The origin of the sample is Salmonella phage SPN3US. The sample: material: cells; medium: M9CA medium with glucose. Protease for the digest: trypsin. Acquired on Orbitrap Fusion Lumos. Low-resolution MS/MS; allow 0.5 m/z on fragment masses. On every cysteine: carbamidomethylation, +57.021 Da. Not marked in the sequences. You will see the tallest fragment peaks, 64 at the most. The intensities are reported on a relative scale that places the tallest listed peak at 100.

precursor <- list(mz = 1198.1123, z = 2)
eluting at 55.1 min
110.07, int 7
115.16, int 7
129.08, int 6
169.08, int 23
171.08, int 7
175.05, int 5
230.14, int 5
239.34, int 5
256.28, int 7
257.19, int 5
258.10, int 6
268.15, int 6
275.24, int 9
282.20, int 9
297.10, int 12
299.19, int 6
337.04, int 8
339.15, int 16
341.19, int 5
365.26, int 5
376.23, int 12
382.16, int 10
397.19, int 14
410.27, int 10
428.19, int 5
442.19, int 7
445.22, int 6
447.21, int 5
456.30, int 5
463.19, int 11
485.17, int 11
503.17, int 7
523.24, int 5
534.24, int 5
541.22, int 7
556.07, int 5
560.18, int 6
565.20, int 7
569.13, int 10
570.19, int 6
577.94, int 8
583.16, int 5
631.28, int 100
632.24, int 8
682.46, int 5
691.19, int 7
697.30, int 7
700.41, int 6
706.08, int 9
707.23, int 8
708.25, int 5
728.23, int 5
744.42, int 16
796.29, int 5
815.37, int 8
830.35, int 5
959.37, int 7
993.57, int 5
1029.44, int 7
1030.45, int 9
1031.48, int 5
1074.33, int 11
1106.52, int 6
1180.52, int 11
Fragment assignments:
y2 +QK 275.24
y3 +T 376.23
y4 +S 463.19
y5 +A 534.24
y6 +P 631.28
y7 +L 744.42
y8 +A 815.37
y10 +QM 1074.33
y18²⁺ 993.57
b2 +IG 171.08
b4 +AP 339.15
b5 +A 410.27
b8 +PAI 691.19
b11 +DYH 1106.52
y1-H2O 129.08
y2-NH3 258.10
y4-H2O 445.22
b7-H2O 560.18
a5 382.16
imm(H) 110.07
y6 isotope 632.24
Call: IGAPAPAIDYHSQQMALPASTQK (99%)
Share of listed intensity explained: 47%
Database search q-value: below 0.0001